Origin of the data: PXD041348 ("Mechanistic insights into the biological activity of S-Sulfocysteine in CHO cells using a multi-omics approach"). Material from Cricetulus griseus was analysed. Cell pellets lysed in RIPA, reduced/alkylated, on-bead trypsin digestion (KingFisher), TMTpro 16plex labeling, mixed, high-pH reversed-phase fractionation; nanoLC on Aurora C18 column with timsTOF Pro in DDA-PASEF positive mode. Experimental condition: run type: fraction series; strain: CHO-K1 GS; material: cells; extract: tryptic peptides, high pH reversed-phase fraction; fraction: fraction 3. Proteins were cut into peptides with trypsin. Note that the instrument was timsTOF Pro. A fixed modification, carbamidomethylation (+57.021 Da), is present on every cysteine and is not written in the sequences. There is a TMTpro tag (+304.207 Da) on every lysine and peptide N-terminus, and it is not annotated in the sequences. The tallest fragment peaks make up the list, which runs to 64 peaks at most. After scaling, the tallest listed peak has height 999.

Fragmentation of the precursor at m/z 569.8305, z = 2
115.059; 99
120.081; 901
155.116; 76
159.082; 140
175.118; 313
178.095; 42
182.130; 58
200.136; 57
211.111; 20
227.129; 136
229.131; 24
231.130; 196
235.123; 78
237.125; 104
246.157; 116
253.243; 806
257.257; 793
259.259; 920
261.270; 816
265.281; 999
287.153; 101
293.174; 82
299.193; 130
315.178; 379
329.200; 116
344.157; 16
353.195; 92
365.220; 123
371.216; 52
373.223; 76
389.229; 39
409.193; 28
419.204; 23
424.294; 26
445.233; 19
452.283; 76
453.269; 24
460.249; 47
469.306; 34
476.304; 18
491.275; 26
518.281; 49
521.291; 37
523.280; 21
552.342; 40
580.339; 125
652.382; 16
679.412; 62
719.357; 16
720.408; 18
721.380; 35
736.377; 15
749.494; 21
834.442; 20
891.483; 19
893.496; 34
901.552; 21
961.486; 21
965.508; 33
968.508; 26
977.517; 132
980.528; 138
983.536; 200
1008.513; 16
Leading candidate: FQVVDAR - highly likely
Mods: only the fixed ones; Elemental formula: C45[13C]7H84N12[15N]2O14; Theoretical neutral mass: 1137.6467 Da; Explained intensity: 19%; Cleavages seen: 5 of 6; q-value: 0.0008; Observed mass: 1137.646 Da; Order not shown by the fragments: V4-D5
Assigned peaks:
| m/z | ion |
|---|---|
| 120.081 | immonium F |
| 175.118 | y1 |
| 580.339 | b2 |
| 246.157 | y2 |
| 452.283 | b1 |
| 679.412 | b3 |
| 460.249 | y4 |
| 552.342 | a2 |
| 893.496 | b5 |
| 424.294 | a1 |
| 229.131 | y2-NH3 |
| 344.157 | y3-NH3 |